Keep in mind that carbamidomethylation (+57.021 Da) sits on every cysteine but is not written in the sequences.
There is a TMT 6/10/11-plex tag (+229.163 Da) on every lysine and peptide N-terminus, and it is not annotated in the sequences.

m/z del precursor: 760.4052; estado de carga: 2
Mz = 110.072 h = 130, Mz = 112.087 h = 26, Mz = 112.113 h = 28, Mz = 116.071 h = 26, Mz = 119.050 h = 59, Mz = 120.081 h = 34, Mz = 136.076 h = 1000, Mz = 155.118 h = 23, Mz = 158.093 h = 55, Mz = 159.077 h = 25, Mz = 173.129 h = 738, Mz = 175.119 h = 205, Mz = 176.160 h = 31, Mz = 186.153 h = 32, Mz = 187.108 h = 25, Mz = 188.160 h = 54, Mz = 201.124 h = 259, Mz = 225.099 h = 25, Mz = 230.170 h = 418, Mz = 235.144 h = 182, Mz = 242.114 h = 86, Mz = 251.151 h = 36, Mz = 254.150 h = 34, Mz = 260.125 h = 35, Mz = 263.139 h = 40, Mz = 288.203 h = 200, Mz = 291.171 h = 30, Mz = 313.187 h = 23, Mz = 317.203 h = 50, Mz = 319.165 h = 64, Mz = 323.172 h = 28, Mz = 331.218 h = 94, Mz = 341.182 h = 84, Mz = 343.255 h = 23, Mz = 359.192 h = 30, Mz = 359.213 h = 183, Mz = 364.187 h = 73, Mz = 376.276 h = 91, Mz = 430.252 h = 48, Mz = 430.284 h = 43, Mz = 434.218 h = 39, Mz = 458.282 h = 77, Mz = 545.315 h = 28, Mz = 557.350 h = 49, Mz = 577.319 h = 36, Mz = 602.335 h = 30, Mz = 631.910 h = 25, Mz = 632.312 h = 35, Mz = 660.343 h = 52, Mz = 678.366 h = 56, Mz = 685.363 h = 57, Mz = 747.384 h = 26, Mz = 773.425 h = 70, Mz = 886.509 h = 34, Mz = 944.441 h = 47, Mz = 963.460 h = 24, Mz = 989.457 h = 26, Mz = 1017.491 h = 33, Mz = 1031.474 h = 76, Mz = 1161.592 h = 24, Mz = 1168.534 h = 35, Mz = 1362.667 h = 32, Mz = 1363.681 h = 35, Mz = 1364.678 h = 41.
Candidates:
1. EVVSELAECVR (confident, 99%)
PTMs: only the fixed ones
Monoisotopic mass: 1518.7915 Da
Precursor mass error: +2.9 ppm
Backbone bonds with an ion: 7 of 10
From protein: Gem (Nuclear organelle) associated protein 4 (Gemin4, Q6P6L6)
Neutral mass: 1518.796 Da
Order taken from the database: S4-E5, A7-E8, C9-V10
Peak identities:
R-NH3 immonium: 112.09
y1-NH3: 158.09
y1: 175.12
tag ion: 230.17
a1: 331.22
b1: 359.21
a2: 430.28
y3: 434.22
b2: 458.28
b3: 557.35
y6: 747.38
b5: 773.43
b6: 886.51
y8: 963.46
y10: 1161.59

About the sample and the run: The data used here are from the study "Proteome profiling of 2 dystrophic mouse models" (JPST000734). The sample material stems from Mus musculus. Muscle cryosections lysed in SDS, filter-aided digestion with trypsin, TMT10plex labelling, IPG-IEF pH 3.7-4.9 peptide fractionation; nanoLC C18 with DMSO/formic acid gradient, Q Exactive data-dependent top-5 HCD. Recorded for this sample: strain: C57BL/6 background; material: tibialis anterior muscle; health: mixed: healthy and Duchenne muscular dystrophy models; multiplexed genotypes: wild type, mdx, mdx52 (3 mice each); fraction: IEF fraction 29. Digest: trypsin. Acquisition: HCD on Q Exactive.